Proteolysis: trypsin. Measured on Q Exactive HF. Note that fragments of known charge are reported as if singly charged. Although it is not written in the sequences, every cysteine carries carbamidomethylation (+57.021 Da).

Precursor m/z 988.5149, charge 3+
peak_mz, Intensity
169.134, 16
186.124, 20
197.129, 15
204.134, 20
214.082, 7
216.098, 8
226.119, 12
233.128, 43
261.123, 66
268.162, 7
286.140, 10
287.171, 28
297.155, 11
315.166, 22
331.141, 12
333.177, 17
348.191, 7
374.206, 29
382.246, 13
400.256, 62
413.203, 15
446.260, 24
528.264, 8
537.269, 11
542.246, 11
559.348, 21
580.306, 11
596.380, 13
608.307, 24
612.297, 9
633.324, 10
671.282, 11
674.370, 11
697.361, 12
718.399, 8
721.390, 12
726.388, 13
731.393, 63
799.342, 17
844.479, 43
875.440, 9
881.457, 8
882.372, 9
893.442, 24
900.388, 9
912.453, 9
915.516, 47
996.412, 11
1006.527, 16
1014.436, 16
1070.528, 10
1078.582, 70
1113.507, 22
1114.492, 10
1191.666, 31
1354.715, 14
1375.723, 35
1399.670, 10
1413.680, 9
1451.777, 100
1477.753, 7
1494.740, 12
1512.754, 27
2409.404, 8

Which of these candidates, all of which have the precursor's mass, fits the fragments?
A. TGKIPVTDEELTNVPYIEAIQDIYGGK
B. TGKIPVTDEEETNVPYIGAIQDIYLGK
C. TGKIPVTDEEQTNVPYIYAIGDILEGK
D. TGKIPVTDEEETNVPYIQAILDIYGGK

Answer: C
A count of matched b and y ions gives 5 for A, 5 for B, 19 for C and 5 for D.

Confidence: near certain
What each peak is:
1451.78 → y13
1078.58 → y10
261.12 → internal-PY
731.39 → y7
400.26 → b4
915.52 → y9
844.48 → y8
233.13 → internal-PY-CO
1191.67 → y11
374.21 → internal-PYI
287.17 → b3
1512.75 → b14
446.26 → y4
608.31 → internal-PYIYA
315.17 → y3-H2O
559.35 → y5
204.13 → y2
186.12 → y2-H2O
333.18 → y3
169.13 → internal-PV-CO
413.20 → internal-PVTD
197.13 → internal-PV
1354.72 → y12
382.25 → b4-H2O
726.39 → y13++
596.38 → b6
721.39 → internal-PYIYAI
1494.74 → b14-H2O
542.25 → internal-PVTDE
674.37 → y6
537.27 → internal-PYIY
286.14 → internal-IGD
1070.53 → b10
1413.68 → b13
216.10 → internal-TN
348.19 → internal-IYA